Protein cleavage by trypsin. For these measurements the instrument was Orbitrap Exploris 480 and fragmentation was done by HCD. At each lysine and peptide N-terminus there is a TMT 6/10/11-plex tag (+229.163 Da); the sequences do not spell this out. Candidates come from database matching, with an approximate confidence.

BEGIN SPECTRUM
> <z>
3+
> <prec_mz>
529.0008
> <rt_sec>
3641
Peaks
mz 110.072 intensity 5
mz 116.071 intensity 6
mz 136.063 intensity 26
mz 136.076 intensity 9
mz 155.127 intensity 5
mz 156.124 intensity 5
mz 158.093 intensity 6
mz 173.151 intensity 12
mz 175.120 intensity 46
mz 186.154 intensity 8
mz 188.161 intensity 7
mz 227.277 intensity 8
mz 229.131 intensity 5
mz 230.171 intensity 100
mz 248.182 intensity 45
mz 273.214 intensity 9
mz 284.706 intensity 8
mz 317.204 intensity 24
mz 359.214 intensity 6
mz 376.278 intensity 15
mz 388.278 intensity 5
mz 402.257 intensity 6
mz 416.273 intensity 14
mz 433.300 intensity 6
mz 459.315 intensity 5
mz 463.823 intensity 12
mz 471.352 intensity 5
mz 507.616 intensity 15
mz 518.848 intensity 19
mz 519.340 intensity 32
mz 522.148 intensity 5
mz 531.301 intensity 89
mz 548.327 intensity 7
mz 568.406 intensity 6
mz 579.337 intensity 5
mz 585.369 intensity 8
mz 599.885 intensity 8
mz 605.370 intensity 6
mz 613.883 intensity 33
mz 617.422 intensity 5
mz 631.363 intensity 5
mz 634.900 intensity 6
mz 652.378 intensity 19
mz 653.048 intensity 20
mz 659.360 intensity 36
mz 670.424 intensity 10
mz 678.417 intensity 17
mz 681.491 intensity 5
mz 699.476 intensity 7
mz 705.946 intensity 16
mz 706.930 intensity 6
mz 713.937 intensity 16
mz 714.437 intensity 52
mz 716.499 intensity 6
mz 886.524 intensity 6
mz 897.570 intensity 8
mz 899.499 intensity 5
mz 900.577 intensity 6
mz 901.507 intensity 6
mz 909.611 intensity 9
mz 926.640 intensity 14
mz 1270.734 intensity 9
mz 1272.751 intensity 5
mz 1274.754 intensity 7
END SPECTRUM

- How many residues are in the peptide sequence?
  Length: 10 residues.

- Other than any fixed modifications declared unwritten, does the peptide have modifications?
  None to report.

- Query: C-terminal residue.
  Arginine, R.

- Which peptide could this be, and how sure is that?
  SVDQPLKIAR
Confidence: near certain
Other candidates: none close

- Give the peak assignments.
  175.120 y1+, 716.499 y4+, 926.640 y6+, 463.823 y6++, 585.369 y8++, 634.900 y9++, 317.204 b1+, 416.273 b2+, 531.301 b3+, 659.360 b4+, 613.883 b7++, 670.424 b8++, 705.946 b9++, 158.093 y1-NH3+, 229.131 y2-NH3+, 699.476 y4-NH3+, 909.611 y6-NH3+, 519.340 y7-NH3++, 605.370 b7-NH3++, 388.278 a2+, 631.363 a4+, 471.352 internal-LK, 568.406 internal-PLK, 681.491 internal-PLKI, 230.171 cleaved tag

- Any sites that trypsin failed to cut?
  1 missed: after K7.

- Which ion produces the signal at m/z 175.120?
  Identity of m/z 175.120: y1+ - the last residue (R), charge 1+.